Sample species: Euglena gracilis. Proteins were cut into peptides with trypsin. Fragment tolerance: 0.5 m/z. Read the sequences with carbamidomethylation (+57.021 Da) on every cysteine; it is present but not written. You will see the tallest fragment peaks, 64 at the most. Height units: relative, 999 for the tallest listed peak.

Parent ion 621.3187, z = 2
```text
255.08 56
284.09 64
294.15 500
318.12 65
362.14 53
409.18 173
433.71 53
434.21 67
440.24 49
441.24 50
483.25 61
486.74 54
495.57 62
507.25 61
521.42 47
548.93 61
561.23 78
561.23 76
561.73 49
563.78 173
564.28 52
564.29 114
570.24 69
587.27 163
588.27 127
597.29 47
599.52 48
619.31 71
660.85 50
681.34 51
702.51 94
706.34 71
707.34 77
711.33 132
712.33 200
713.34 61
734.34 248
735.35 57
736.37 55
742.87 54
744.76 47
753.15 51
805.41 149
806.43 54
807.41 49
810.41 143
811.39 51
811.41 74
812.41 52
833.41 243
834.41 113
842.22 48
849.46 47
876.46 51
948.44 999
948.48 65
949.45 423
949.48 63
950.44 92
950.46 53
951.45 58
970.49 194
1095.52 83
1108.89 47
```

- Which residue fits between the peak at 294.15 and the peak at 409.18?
  Delta = 115.03; match: aspartate (D) (residue mass 115.03).

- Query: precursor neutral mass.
  Take the m/z, subtract 1.00728, multiply what remains by 2, and you get 1240.623 Da.

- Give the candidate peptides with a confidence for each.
  DRPFAFVDFK, 99%

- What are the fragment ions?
  255.08  b_2-NH3
294.15  y_2
409.18  y_3
563.78  y_9^2+
570.24  b_5-NH3
587.27  b_5
706.34  a_6
734.34  b_6
735.35  b_6 isotope
805.41  a_7
833.41  b_7
834.41  b_7 isotope
948.44  b_8
970.49  y_8
1095.52  b_9